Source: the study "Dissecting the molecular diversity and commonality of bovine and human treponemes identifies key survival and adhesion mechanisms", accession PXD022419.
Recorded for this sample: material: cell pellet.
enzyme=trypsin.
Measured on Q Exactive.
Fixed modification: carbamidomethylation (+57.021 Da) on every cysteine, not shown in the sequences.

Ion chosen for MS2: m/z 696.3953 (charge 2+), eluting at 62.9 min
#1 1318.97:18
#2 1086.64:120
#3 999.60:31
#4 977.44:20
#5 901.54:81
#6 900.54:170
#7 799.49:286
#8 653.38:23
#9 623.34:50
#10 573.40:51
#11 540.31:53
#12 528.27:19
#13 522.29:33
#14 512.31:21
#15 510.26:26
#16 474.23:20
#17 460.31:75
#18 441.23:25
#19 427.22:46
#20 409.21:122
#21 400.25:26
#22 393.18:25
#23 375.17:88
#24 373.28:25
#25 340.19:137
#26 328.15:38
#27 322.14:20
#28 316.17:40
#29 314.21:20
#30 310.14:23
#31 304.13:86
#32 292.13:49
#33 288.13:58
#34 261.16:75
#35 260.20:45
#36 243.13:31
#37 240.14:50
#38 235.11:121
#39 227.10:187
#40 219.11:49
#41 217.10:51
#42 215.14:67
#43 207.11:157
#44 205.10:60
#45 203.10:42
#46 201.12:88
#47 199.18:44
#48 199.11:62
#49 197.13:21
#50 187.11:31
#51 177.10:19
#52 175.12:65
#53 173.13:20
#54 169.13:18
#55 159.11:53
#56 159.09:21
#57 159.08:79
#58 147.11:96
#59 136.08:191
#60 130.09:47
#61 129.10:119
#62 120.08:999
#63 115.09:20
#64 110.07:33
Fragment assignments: 147.11: y1 +K | 260.20: y2 +L | 373.28: y3 +L | 460.31: y4 +S | 573.40: y5 +L | 799.49: y7 +PE | 400.25: y7 2+ | 900.54: y8 +T | 1086.64: y10 +SV | 159.08: b2 +AS | 393.18: b4 +FS | 129.10: y1-H2O | 130.09: y1-NH3 | 288.13: b3-H2O | 375.17: b4-H2O | 474.23: b5-H2O | 159.11: int SV-CO | 173.13: int VT-CO | 187.11: int SV | 199.11: int TP | 201.12: int VT | 207.11: int SF-CO | 215.14: int EL-CO | 217.10: int SF-H2O | 227.10: int PE | 235.11: int SF | 243.13: int EL | 304.13: int SFS-H2O | 310.14: int TPE-H2O | 314.21: int LSL | 322.14: int SFS | 328.15: int TPE | 340.19: int PEL | 427.22: int VTPE | 540.31: int PELSL | 120.08: imm. F
Suggested sequence: ASFSVTPELSLLK
Chance of being right: 99%
Elemental formula: C64H106N14O20
Calculated mass: 1390.7708 Da
Mass error: +3.8 ppm
Share of listed intensity explained: 74%
Bonds covered: 10 of 12
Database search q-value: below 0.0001
Protein match: Beta-hydroxyacyl-(Acyl-carrier-protein) dehydratase FabZ (HMPREF9195_01872, A0AA87NRP2)
Precursor neutral mass: 1390.776 Da